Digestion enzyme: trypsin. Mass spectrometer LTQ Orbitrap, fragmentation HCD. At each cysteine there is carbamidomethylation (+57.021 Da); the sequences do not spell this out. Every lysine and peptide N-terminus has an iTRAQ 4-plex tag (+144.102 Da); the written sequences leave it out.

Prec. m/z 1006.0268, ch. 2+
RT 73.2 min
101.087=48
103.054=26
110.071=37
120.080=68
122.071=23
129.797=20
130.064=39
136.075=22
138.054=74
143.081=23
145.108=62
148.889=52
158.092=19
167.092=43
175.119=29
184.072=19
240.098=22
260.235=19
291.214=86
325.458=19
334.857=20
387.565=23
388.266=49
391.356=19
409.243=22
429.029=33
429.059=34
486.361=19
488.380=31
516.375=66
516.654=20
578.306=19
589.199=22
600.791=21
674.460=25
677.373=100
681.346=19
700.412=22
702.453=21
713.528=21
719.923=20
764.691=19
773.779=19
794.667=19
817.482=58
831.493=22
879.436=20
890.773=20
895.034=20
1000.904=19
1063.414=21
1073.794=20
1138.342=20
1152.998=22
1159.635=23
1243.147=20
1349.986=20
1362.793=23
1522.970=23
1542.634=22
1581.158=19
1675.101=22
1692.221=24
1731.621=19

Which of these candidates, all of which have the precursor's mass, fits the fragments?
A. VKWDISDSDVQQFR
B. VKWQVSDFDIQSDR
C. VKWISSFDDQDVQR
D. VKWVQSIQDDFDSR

Final answer: A, VKWDISDSDVQQFR. Matching b and y ions: 7 for A, 3 for B, 3 for C and 3 for D.

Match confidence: 0.99
Ions assigned:
* 677.37 = y(5)
* 120.08 = immonium F
* 516.38 = b(2)
* 145.11 = cleaved tag
* 817.48 = b(4)
* 488.38 = a(2)
* 175.12 = y(1)
* 674.46 = a(3)
* 702.45 = b(3)
* 879.44 = y(7)
* 578.31 = y(4)
* 158.09 = y(1)-NH3